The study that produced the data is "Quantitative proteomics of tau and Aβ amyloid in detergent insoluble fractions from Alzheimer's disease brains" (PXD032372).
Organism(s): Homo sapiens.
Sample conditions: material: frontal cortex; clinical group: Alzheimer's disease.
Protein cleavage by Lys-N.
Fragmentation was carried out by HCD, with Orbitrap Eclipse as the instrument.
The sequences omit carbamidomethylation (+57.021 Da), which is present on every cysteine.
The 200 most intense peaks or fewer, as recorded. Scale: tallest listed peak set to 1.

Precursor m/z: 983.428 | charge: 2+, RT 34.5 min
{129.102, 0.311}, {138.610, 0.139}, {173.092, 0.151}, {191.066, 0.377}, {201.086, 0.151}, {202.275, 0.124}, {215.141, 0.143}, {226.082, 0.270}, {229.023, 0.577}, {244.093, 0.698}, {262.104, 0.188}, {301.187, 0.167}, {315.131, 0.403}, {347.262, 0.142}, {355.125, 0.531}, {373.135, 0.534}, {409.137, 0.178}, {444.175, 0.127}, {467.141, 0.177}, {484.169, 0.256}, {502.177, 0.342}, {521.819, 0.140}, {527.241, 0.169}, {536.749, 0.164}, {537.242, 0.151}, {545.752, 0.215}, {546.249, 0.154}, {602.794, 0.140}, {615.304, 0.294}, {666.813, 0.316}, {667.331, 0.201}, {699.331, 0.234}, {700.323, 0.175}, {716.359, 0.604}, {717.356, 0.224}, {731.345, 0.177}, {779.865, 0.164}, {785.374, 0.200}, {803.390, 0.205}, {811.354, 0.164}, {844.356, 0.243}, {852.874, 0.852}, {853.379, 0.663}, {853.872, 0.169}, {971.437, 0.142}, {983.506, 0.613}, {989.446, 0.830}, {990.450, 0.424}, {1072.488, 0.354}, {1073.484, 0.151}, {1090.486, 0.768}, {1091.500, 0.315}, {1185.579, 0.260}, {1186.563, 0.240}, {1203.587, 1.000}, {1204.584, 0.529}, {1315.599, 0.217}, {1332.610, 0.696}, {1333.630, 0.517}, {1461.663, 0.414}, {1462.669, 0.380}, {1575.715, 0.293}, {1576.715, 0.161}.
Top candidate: KTAENATSGETLEENEAGD, probability 99%
Modified residues: none; Chemical formula: C77H124N22O38; Theoretical neutral mass: 1964.8447 Da; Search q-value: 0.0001; From protein: Proliferation-associated protein 2G4 (PA2G4, Q9UQ80); Species: Homo sapiens; Measured neutral mass: 1964.841 Da; Order taken from the database: K1-A3, E4-A6, G9-E10, G18-D19
Annotation:
173.092	internal TA
191.066	y(2)
201.086	internal AE
215.141	internal TL
244.093	y(3)-H2O
262.104	y(3)
301.187	b(3)
315.131	internal AEN
373.135	y(4)-H2O
502.177	internal EENE
527.241	b(5)-NH3
536.749	b(11)-H2O 2+
537.242	b(11)-NH3 2+
545.752	b(11) 2+
546.249	b(11) 2+ 13C
615.304	b(6)
666.813	b(13) 2+
699.331	b(7)-NH3
716.359	b(7)
717.356	b(7) 13C
731.345	b(14) 2+
785.374	b(8)-H2O
803.390	b(8)
844.356	b(16)-NH3 2+
852.874	b(16) 2+
853.379	b(16) 2+ 13C
971.437	b(10)-H2O
989.446	b(10)
990.450	b(10) 13C
1072.488	b(11)-H2O
1073.484	b(11)-H2O 13C
1090.486	b(11)
1185.579	b(12)-H2O
1186.563	b(12)-NH3
1203.587	b(12)
1204.584	b(12) 13C
1315.599	b(13)-NH3
1332.610	b(13)
1461.663	b(14)
1462.669	b(14) 13C
1575.715	b(15)
1576.715	b(15) 13C